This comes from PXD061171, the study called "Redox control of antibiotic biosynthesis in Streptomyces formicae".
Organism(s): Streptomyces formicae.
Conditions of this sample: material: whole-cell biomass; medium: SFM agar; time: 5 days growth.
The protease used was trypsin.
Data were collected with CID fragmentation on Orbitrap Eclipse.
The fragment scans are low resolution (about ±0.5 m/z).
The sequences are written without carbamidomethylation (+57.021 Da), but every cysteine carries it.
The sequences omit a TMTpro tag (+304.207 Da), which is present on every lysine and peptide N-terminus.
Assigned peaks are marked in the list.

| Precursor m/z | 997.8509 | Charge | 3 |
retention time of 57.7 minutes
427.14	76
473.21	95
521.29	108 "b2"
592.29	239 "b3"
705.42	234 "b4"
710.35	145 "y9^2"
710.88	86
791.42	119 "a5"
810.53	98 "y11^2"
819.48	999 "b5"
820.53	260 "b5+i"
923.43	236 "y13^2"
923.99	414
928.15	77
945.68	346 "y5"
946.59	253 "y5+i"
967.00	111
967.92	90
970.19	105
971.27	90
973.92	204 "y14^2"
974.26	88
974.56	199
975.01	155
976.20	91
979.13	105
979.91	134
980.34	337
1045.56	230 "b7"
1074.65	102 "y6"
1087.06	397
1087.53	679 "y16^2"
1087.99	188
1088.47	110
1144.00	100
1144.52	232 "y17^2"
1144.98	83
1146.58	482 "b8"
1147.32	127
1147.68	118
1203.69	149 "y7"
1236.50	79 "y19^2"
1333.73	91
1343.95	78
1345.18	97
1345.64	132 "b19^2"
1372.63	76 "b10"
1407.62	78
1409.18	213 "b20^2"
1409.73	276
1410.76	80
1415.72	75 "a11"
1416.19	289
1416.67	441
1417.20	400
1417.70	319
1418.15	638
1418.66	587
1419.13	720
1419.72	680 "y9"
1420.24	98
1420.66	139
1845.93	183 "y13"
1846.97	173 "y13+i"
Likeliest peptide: SEALNPETPEAESEEEPIKQR - almost certain
PTMs: only the fixed ones | Molecular formula: C115[13C]14H209N29[15N]4O47 | Theoretical neutral mass: 2990.5330 Da | Bonds covered: 13 of 20 | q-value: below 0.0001 | Protein: Xaa-Pro aminopeptidase (KY5_3975, A0A291QC02) | Position in protein: 2-22 | Protein's organism: Streptomyces formicae | Neutral mass: 2990.531 Da